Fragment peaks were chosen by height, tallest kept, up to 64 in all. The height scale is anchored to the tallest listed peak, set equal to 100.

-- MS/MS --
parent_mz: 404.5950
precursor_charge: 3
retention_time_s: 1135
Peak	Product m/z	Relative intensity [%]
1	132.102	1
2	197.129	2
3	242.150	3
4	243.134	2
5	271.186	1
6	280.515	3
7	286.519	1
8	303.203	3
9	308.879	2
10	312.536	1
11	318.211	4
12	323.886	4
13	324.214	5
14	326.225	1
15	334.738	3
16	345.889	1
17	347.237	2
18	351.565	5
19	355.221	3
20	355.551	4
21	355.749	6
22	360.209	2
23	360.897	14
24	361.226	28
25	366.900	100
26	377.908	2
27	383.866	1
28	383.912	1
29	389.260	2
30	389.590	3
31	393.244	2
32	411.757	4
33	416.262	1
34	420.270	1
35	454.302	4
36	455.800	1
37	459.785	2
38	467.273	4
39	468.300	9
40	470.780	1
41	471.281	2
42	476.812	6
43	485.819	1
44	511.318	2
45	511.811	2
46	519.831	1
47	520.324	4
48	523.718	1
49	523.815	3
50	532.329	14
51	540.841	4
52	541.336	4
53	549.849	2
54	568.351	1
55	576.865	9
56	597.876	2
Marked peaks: 132.102 is y1, 355.749 is b5 2+, 420.270 is b6 2+, 476.812 is b7 2+, 540.841 is b8 2+, 242.150 is y2-H2O, 243.134 is y2-NH3, 347.237 is b5-NH3 2+, 411.757 is b6-NH3 2+, 468.300 is b7-NH3 2+, 532.329 is b8-NH3 2+
Rank 1: RRKLRELQL
Posterior probability: 0.50
Not ruled out: RRKIRELQL (0.50)
Mass alone cannot separate the I and L versions.

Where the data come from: The sample was obtained from Homo sapiens. There was no protease digestion in this experiment. MS2 fragmentation method: CID.